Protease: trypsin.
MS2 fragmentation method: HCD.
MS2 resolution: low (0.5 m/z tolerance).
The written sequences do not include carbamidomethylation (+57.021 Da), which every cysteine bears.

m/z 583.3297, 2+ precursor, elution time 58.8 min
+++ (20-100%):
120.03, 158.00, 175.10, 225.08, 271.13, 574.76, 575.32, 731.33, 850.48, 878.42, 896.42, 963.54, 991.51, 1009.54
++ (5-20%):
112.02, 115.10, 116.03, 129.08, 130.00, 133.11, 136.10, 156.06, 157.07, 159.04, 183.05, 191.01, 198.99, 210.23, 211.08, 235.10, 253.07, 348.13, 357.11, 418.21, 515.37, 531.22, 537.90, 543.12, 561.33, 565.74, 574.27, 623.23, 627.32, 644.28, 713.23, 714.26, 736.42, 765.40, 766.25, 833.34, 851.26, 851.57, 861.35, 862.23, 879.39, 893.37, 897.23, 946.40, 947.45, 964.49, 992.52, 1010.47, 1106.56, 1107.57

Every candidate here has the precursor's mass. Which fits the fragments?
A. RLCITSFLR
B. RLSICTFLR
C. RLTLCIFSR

RLCITSFLR, option A. The matched b and y ions number 10 for A, 7 for B and 5 for C.

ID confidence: 0.99
Marked peaks: 120.03 imm F, 129.08 a1, 157.07 y1-H2O, 158.00 y1-NH3, 175.10 y1, 253.07 b2-NH3, 271.13 y2-NH3, 418.21 y3-NH3, 574.76 precursor-H2O 2+, 575.32 precursor-NH3 2+, 623.23 y5, 627.32 b5-NH3, 644.28 b5, 713.23 b6-H2O, 714.26 b6-NH3, 731.33 b6, 736.42 y6, 861.35 b7-NH3, 862.23 b7-NH3 isotope, 878.42 b7, 896.42 y7, 897.23 y7 isotope, 963.54 a8, 991.51 b8, 1009.54 y8, 1010.47 y8 isotope